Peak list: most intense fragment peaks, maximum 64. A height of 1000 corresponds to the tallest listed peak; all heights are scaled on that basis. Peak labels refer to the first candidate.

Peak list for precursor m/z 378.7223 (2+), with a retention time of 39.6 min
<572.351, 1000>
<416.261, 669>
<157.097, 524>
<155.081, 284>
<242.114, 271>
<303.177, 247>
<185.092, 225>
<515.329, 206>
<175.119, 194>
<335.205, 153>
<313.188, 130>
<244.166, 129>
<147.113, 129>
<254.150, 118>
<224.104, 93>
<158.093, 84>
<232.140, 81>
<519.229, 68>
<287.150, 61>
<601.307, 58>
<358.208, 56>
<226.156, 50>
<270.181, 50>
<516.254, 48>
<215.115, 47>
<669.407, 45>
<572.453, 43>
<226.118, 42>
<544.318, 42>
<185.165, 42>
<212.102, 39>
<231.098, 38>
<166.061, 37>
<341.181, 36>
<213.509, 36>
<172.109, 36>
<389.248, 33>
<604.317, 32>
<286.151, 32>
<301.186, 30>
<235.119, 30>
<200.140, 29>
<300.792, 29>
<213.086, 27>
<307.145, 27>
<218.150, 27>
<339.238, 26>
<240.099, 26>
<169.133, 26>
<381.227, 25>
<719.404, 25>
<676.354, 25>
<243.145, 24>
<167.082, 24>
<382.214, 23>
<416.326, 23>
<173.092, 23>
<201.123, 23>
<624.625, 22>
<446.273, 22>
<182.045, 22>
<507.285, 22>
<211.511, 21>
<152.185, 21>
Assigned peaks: {"175.119": "y1", "232.140": "y2", "303.177": "y3", "416.261": "y4", "515.329": "y5", "572.351": "y6", "669.407": "y7", "335.205": "y7 2+", "185.092": "b2", "242.114": "b3", "341.181": "b4", "158.093": "y1-NH3", "215.115": "y2-NH3", "286.151": "y3-NH3", "167.082": "b2-H2O", "224.104": "b3-H2O", "157.097": "a2", "313.188": "a4", "155.081": "int PG", "254.150": "int PGV", "270.181": "int GVL"}
Candidate: SPGVLAGR (confidence 0.99)
PTMs: none
Cleavages seen: 7 of 7
Protein: Nicotinate-nucleotide pyrophosphorylase [carboxylating] (Qprt, Q5I0M2)
Location: 50-57
Measured neutral mass: 755.430 Da
Order taken from the database: none

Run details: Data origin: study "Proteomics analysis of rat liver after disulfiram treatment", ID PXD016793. The specimen is from Rattus norvegicus. Sample conditions: strain: Sprague-Dawley; material: liver; treatment: none (standard diet alone); dose: 0 mg/kg body weight; medium: standard diet; time: 12 weeks. Proteins were cut into peptides with trypsin. Mass spectrometer Q Exactive, fragmentation HCD.